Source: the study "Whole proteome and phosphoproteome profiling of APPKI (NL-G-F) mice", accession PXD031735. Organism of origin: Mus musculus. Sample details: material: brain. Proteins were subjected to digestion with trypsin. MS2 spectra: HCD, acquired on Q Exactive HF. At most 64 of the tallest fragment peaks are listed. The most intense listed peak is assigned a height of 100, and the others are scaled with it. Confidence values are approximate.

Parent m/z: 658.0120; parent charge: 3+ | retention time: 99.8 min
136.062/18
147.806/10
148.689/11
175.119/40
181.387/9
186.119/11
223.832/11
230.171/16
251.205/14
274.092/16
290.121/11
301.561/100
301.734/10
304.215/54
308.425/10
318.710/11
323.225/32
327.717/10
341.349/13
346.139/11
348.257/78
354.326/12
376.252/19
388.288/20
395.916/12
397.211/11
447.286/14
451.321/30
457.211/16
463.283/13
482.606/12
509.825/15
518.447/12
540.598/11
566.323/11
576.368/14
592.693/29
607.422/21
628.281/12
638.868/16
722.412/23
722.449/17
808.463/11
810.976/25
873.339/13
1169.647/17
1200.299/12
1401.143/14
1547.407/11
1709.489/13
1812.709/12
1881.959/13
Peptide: [TMTpro]-ASINS[Phospho]LLS[Phospho]DK[TMTpro]R
P(correct): 99%
Other possibilities: none
Formula: C66[13C]14H142N18[15N]4O30P2 | Share of listed intensity explained: 26% | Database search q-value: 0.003 | Residues whose order the peaks leave open: N4-S8
Peak identities: 175.119 (y1); 304.215 (y2++); 348.257 (a1); 376.252 (b1); 463.283 (b2); 576.368 (b3); 607.422 (y2); 722.449 (y3)